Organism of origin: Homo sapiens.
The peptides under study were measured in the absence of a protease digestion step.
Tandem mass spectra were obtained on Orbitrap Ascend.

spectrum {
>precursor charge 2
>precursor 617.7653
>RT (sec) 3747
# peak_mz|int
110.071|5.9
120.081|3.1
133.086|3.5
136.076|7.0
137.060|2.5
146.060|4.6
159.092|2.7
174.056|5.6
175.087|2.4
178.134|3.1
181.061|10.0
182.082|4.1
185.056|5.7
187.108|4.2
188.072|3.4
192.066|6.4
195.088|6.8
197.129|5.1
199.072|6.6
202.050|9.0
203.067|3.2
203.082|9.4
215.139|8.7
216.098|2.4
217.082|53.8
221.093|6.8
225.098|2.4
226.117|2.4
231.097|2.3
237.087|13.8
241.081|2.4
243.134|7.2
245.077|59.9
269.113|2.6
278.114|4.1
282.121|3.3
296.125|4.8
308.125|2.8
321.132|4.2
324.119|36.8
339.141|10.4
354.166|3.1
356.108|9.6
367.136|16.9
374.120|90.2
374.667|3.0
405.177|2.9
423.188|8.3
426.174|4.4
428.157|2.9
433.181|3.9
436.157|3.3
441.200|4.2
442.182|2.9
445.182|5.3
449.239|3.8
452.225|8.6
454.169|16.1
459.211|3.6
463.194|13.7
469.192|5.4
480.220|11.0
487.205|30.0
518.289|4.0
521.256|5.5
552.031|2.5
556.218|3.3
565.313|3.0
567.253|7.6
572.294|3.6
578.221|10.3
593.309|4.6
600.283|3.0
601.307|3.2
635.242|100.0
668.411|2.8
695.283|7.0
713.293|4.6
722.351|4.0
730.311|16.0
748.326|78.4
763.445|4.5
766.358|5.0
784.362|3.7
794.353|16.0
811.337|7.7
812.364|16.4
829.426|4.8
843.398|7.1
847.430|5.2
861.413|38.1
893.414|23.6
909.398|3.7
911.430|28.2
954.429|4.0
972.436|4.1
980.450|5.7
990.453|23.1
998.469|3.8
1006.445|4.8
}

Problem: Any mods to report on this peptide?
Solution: None to report.

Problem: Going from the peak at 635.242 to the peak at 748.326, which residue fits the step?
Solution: The difference is 113.084, which corresponds to leucine or isoleucine (L/I), residue mass 113.084.

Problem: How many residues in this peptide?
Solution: The peptide has 11 residues.

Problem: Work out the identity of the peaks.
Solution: 110.071 immonium H, 136.076 immonium Y, 182.082 y1, 195.088 int. GH, 215.139 int. EL-CO, 217.082 a2, 225.098 int. HS, 243.134 int. EL, 245.077 b2, 269.113 y2, 282.121 int. GHS, 356.108 b3-H2O, 367.136 int. GDGH, 374.120 b3, 374.667 y7^2, 445.182 y4-H2O, 459.211 a4, 463.194 y4, 469.192 b4-H2O, 487.205 b4, 572.294 a5, 578.221 y5, 600.283 b5, 635.242 y6, 730.311 y7-H2O, 748.326 y7, 843.398 y8-H2O, 861.413 y8, 972.436 y9-H2O, 990.453 y9

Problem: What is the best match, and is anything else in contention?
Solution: DEELLGDGHSY [confident]

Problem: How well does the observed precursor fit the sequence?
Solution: Calculated m/z: 617.7648; error: +0.9 ppm.